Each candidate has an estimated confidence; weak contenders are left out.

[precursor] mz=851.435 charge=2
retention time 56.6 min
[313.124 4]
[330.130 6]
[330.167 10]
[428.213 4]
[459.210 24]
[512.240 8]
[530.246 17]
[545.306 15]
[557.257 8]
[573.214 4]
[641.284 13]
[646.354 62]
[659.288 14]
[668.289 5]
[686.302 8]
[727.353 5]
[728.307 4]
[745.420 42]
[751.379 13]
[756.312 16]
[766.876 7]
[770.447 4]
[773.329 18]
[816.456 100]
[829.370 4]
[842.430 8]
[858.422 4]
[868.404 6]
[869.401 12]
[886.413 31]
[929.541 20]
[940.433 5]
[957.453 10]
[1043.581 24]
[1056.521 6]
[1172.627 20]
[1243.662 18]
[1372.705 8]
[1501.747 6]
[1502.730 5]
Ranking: {"TVEEAENIAVTS[+27.9949]GVVR": "moderate"}
Precursor neutral mass: 1700.855 Da
Fragment assignments:
330.130 → internal EEA
330.167 → b3
428.213 → internal AENI
459.210 → b4
512.240 → b5-18
530.246 → b5
545.306 → y5
641.284 → b6-18
646.354 → y6
659.288 → b6
745.420 → y7
751.379 → y14(2+)
773.329 → b7
816.456 → y8
842.430 → parent-18(2+)
858.422 → a8
868.404 → b8-18
886.413 → b8
929.541 → y9
940.433 → b9-17
957.453 → b9
1043.581 → y10
1056.521 → b10
1172.627 → y11
1243.662 → y12
1372.705 → y13
1501.747 → y14

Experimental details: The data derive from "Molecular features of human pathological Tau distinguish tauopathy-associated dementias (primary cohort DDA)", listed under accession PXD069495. Organism of origin: Homo sapiens. Experimental condition: material: cerebral cortex; clinical group: chronic traumatic encephalopathy; extract: sarkosyl-insoluble fraction. Peptides were produced with trypsin as the protease. MS/MS acquired on timsTOF Pro.